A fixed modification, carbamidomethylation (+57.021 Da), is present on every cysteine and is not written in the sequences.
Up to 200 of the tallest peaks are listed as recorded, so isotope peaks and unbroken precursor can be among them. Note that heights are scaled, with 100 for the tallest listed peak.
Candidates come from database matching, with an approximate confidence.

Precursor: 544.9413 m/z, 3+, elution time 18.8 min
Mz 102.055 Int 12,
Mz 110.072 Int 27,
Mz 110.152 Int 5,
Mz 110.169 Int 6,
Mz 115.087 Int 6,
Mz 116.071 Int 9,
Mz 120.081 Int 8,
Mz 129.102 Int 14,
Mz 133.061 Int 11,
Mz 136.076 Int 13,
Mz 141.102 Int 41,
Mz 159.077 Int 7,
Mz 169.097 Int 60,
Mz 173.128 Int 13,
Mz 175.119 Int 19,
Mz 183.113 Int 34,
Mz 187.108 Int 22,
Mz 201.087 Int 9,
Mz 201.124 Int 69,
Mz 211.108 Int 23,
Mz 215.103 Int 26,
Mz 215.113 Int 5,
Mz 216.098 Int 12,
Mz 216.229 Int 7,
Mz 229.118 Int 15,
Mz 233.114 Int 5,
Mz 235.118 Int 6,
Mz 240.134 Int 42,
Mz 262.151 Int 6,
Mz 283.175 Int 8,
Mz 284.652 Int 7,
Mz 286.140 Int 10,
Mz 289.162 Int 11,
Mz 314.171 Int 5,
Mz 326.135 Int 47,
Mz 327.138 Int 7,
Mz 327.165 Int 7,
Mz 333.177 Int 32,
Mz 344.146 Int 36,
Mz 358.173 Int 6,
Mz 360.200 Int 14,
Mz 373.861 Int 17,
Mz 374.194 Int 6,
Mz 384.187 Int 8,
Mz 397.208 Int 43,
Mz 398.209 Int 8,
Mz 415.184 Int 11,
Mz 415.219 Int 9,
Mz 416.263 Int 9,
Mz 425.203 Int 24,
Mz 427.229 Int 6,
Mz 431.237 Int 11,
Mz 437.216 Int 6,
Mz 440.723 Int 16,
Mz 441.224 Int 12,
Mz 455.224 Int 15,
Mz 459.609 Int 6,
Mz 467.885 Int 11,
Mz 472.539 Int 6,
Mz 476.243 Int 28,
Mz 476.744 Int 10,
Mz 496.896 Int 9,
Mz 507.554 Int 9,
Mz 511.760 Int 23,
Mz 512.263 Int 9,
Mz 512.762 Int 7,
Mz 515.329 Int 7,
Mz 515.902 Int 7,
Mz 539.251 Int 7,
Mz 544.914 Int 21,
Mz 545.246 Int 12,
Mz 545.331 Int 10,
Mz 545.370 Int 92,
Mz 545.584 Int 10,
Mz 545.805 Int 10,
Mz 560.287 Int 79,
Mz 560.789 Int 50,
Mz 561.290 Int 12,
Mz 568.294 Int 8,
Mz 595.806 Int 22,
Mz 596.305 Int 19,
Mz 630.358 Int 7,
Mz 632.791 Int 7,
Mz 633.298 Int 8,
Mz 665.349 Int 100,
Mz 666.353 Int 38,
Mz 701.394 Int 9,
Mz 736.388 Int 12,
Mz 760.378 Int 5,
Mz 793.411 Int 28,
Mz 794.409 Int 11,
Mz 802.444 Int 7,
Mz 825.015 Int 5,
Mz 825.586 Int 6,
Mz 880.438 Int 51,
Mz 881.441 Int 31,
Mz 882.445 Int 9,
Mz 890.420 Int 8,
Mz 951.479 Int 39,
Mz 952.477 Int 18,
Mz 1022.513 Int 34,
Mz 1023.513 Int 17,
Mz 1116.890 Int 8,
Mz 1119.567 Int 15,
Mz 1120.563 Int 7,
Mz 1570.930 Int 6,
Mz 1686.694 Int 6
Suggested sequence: EVDVAPAASGAPHAAGGR
Estimated probability: 0.99
PTMs: none; Chemical formula: C68H109N23O24; Calculated monoisotopic mass: 1631.8016 Da; Share of listed intensity explained: 72%; Taxon: Mycobacterium tuberculosis; Precursor neutral mass: 1631.802 Da; Residues the ladder does not order: E1-V2
Ion assignments: 175.12 -> y1 | 289.16 -> y3 | 360.20 -> y4 | 431.24 -> y5 | 568.29 -> y6 | 284.65 -> y6++ | 665.35 -> y7 | 333.18 -> y7++ | 736.39 -> y8 | 793.41 -> y9 | 397.21 -> y9++ | 880.44 -> y10 | 440.72 -> y10++ | 951.48 -> y11 | 476.24 -> y11++ | 1022.51 -> y12 | 511.76 -> y12++ | 1119.57 -> y13 | 560.29 -> y13++ | 595.81 -> y14++ | 229.12 -> b2 | 344.15 -> b3 | 215.11 -> y2-NH3 | 211.11 -> b2-H2O | 326.14 -> b3-H2O | 425.20 -> b4-H2O | 102.06 -> a1 | 201.12 -> a2 | 141.10 -> internal AP-CO | 159.08 -> internal AS | 169.10 -> internal AP | 187.11 -> internal VD-CO | 215.10 -> internal VD | 216.10 -> internal ASG | 235.12 -> internal PH | 240.13 -> internal APA | 286.14 -> internal DVA | 314.17 -> internal VDV | 327.17 -> internal PAAS | 384.19 -> internal PAASG | 455.22 -> internal PAASGA | 110.07 -> immonium H | 327.14 -> b3-H2O isotope | 441.22 -> y10++ isotope | 476.74 -> y11++ isotope | 512.26 -> y12++ isotope | 512.76 -> y12++ 2nd isotope | 560.79 -> y13++ isotope | 561.29 -> y13++ 2nd isotope | 596.31 -> y14++ isotope | 666.35 -> y7 isotope | 794.41 -> y9 isotope | 881.44 -> y10 isotope | 882.45 -> y10 2nd isotope | 952.48 -> y11 isotope | 1023.51 -> y12 isotope | 1120.56 -> y13 isotope

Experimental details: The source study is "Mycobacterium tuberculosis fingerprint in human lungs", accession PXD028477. The study covers Homo sapiens and Mycobacterium tuberculosis H37Rv. Sample details: material: exhaled breath condensate; extract: total protein, trypsin digest. Digest: trypsin. Acquisition instrument: Q Exactive HF-X.